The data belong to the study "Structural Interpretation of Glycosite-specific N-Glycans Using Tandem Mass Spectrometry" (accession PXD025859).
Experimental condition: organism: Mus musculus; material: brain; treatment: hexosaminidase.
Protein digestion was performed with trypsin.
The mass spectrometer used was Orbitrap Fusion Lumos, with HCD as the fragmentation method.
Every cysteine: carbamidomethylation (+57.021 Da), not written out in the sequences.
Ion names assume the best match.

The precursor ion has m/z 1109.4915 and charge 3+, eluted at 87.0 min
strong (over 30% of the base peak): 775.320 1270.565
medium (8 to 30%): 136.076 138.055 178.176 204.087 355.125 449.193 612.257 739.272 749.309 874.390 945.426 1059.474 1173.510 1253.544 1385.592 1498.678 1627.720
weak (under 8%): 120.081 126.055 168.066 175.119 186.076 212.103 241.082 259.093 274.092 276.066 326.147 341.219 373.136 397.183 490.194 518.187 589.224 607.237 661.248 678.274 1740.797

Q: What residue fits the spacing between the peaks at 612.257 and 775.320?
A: Subtraction gives 163.063, which matches the residue mass of tyrosine (Y) (163.063).

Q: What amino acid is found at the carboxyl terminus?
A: R = arginine.

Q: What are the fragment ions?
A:
175.119,y1 +R
449.193,y3 +CN
612.257,y4 +Y
775.320,y5 +Y
874.390,y6 +V
945.426,y7 +A
1059.474,y8 +N
1173.510,y9 +N
1270.565,y10 +P
1385.592,y11 +D
1498.678,y12 +L
1627.720,y13 +E
1740.797,y14 +I
259.093,b2 +EE
373.136,b3 +N
607.237,b5 +YA
678.274,b6 +A
749.309,b7 +A
1253.544,y10-NH3
241.082,b2-H2O
355.125,b3-H2O
518.187,b4-H2O
589.224,b5-H2O
661.248,b6-NH3
212.103,int. PN
276.066,int. DC
326.147,int. PNN
397.183,int. PNNA
136.076,immonium Y

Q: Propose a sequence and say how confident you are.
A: EENYAAAVDCYTQAIELDPNNAVYYCNR
Conf.: very strong

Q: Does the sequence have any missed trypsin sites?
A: There are none.

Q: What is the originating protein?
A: Small glutamine-rich tetratricopeptide repeat-containing protein beta (SGTB, Q96EQ0, Homo sapiens), residues 98 to 125; it is shared, with other genes numbering 1.

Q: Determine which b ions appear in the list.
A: b2, b3, b5, b6 and b7.